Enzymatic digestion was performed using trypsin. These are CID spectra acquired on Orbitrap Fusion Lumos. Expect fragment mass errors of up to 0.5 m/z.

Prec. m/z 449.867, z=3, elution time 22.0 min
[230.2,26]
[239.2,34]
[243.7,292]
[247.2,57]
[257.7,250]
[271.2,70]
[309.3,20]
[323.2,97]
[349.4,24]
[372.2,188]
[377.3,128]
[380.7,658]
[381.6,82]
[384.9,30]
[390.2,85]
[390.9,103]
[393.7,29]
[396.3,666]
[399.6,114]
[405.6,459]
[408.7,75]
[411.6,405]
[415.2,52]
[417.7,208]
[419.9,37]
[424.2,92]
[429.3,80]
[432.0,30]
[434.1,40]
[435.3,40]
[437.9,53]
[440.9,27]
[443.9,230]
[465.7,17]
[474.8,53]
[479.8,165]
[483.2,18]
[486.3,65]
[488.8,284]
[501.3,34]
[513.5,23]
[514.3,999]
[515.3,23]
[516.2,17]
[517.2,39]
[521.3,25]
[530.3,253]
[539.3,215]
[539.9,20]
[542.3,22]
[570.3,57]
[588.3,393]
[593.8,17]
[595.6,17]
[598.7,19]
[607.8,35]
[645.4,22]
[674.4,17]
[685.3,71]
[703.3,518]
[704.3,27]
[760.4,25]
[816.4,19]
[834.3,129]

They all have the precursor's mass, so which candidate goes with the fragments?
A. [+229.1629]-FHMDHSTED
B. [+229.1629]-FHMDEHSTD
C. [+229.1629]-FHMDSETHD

C = [+229.1629]-FHMDSETHD. b and y ion matches: 13 for A, 15 for B and 19 for C.

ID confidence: 99%
Peak assignments: 271.2 y2 +HD, 372.2 y3 +T, 501.3 y4 +E, 588.3 y5 +S, 703.3 y6 +D, 834.3 y7 +M, 417.7 y7^2, 377.3 b1 +[+229.1629]-F, 514.3 b2 +H, 257.7 b2^2, 645.4 b3 +M, 323.2 b3^2, 760.4 b4 +D, 380.7 b4^2, 424.2 b5^2 +S, 488.8 b6^2 +E, 539.3 b7^2 +T, 607.8 b8^2 +H, 405.6 b8^3, 570.3 y5-H2O, 685.3 y6-H2O, 479.8 b6-H2O^2, 530.3 b7-H2O^2, 349.4 a1, 443.9 precursor-H2O^3, 515.3 b2+i, 704.3 y6+i